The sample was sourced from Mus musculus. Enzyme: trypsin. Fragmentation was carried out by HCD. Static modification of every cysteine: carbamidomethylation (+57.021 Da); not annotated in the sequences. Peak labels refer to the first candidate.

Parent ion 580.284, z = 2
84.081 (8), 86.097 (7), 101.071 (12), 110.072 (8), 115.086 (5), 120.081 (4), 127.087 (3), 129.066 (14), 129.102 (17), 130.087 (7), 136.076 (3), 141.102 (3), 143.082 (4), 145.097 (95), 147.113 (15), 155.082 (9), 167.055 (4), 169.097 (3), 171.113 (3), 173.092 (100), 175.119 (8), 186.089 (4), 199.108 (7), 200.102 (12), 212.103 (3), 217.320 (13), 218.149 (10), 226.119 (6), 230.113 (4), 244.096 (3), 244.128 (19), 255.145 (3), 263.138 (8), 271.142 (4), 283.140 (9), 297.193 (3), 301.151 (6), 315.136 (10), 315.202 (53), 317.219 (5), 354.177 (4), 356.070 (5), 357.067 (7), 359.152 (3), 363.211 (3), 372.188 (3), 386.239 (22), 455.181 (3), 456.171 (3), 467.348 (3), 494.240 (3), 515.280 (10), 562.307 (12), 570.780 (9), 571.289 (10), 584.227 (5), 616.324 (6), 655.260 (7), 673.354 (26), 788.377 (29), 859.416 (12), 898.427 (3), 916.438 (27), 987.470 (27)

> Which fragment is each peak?
  147.113 y1
  218.149 y2
  315.202 y3
  386.239 y4
  515.280 y5
  616.324 y6
  673.354 y7
  788.377 y8
  859.416 y9
  916.438 y10
  987.470 y11
  494.240 y11^2
  173.092 b2
  244.128 b3
  301.151 b4
  372.188 b5
  129.102 y1-H2O
  130.087 y1-NH3
  297.193 y3-H2O
  898.427 y10-H2O
  155.082 b2-H2O
  226.119 b3-H2O
  283.140 b4-H2O
  354.177 b5-H2O
  145.097 a2
  101.071 int. AG-CO
  115.086 int. AA-CO
  129.066 int. AG
  141.102 int. AP-CO
  143.082 int. AA
  169.097 int. AP
  200.102 int. AAG
  271.142 int. AAGA
  84.081 imm K-NH3

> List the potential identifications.
1. TAAGADGTEAPAK - 99%